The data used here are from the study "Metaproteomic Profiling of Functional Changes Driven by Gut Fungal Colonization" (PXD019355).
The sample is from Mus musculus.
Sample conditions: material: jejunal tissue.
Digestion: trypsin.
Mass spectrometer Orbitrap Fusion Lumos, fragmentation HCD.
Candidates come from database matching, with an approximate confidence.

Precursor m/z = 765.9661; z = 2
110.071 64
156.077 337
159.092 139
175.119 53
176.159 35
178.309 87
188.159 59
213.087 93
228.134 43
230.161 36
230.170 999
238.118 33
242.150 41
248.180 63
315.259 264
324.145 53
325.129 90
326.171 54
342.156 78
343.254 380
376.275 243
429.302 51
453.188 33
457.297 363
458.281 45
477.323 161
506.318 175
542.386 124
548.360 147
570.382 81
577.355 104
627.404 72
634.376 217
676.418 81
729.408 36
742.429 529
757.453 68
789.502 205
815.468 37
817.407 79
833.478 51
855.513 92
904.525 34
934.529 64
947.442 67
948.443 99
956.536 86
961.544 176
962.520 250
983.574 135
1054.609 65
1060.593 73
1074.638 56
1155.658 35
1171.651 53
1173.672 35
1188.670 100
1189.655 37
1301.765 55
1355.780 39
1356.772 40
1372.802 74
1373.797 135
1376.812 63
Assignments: 228.134 [int(NI)] | 230.170 [whole tag] | 242.150 [int(LQ)] | 315.259 [a(1)] | 343.254 [b(1)] | 376.275 [y(1)] | 429.302 [a(2)] | 457.297 [b(2)] | 477.323 [y(2)] | 542.386 [a(3)] | 548.360 [y(3)] | 570.382 [b(3)] | 627.404 [b(4)] | 676.418 [y(4)] | 742.429 [b(5)] | 757.453 [prec-17^2] | 789.502 [y(5)] | 855.513 [b(6)] | 904.525 [y(6)] | 961.544 [y(7)] | 983.574 [b(7)] | 1054.609 [b(8)] | 1074.638 [y(8)] | 1155.658 [b(9)] | 1171.651 [y(9)-17] | 1188.670 [y(9)]
Best candidate: (tmt)-LNIGDLQATK(tmt)
Match confidence: 0.99
Modified residues: a TMT 6/10/11-plex tag on the N-terminus and a TMT 6/10/11-plex tag on K10; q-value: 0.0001; Precursor neutral mass: 1529.918 Da; Order not shown by the fragments: none